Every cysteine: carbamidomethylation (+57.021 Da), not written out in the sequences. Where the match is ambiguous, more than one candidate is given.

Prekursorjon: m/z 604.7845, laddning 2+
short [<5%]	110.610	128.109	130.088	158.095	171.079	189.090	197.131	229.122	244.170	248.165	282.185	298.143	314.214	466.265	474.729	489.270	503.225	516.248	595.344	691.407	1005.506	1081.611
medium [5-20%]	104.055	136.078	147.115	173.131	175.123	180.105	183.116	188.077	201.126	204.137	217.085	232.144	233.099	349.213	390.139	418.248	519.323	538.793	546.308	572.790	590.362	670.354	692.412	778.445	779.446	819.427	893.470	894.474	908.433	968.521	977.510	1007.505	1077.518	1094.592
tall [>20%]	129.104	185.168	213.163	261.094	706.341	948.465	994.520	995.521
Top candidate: MEELCQSVGR
Assignment confidence: 99%
Chemical formula: C47H81N15O18S2
Bond coverage: 8 of 9
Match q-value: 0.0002
Precursor neutral mass: 1207.554 Da
Peaks accounted for: 948.465 y8, 261.094 b2, 706.341 y6, 233.099 a2, 819.427 y7, 390.139 b3, 104.055 immonium M, 232.144 y2, 546.308 y5, 418.248 y4, 175.123 y1, 1077.518 y9, 158.095 y1-17, 503.225 b4
Probably mixed in: IVTDSTAGLTTK (2+), giving 147.115 y1, 213.163 b2, 248.165 y2, 314.214 b3, 349.213 y3, 519.323 y5, 590.362 y6, 691.407 y7, 778.445 y8, 893.470 y9, 994.520 y10

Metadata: Recorded for this sample: material: bacterial cells; medium: meat simulation medium; time: exponential growth phase. Proteins were digested with trypsin. Tandem mass spectra were obtained on Q Exactive HF-X by means of HCD fragmentation.